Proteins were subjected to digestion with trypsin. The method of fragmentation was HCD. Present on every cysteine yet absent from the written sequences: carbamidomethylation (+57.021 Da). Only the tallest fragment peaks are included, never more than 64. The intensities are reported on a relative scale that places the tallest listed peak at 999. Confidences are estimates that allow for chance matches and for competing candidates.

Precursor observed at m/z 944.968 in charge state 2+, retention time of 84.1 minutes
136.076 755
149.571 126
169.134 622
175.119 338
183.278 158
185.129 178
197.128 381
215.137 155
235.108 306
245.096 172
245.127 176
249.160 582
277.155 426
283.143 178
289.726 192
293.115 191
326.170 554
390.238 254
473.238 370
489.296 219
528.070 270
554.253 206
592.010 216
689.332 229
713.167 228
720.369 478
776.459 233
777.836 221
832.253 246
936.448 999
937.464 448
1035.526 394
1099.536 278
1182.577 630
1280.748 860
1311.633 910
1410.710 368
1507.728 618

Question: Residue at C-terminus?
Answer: R (arginine).

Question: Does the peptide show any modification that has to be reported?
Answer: None to report.

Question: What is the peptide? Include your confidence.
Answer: FSFPVEFVSETMLAER (prob. 0.99)

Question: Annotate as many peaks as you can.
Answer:
| m/z | ion |
|---|---|
| 175.119 | y1 |
| 235.108 | b2 |
| 326.170 | int(PVE) |
| 473.238 | int(FPVE) |
| 689.332 | b6-H2O |
| 720.369 | y6 |
| 936.448 | y8 |
| 1035.526 | y9 |
| 1182.577 | y10 |
| 1311.633 | y11 |
| 1410.710 | y12 |
| 1507.728 | y13 |

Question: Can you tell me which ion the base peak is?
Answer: Peak m/z 936.448 -> y8: the last 8 residues (SETMLAER), charge 1+.